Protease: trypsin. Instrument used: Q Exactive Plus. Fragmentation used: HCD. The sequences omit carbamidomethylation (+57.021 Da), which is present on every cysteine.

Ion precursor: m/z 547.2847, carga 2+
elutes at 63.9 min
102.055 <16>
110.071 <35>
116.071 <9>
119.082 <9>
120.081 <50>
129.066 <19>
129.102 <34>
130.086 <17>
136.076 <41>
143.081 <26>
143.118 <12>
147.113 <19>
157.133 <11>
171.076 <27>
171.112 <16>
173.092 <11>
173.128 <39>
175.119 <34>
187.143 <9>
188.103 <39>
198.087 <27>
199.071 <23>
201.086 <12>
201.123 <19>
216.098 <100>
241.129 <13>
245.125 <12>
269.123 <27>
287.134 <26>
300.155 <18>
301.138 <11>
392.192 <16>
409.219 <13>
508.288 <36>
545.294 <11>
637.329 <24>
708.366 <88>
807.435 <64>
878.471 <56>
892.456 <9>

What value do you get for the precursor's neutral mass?
Evaluating 2 × (m/z − 1.00728) gives 1092.555 Da.

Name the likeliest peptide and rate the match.
NTAVAEVFSR - high

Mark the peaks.
102.06,immonium E
120.08,immonium F
143.12,int(AV-CO)
171.11,int(AV)
173.09,int(TA)
175.12,y1
188.10,a2
198.09,b2-H2O
199.07,b2-NH3
201.09,int(AE)
216.10,b2
245.13,y2-NH3
269.12,b3-H2O
287.13,b3
300.16,int(VAE)
392.19,y3-NH3
409.22,y3
508.29,y4
637.33,y5
708.37,y6
807.44,y7
878.47,y8

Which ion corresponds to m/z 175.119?
You are looking at y1 at m/z 175.119, which corresponds to the last residue (R), charge 1+.

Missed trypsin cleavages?
No.

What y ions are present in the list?
y1, y3, y4, y5, y6, y7 and y8.

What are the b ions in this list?
b2 and b3.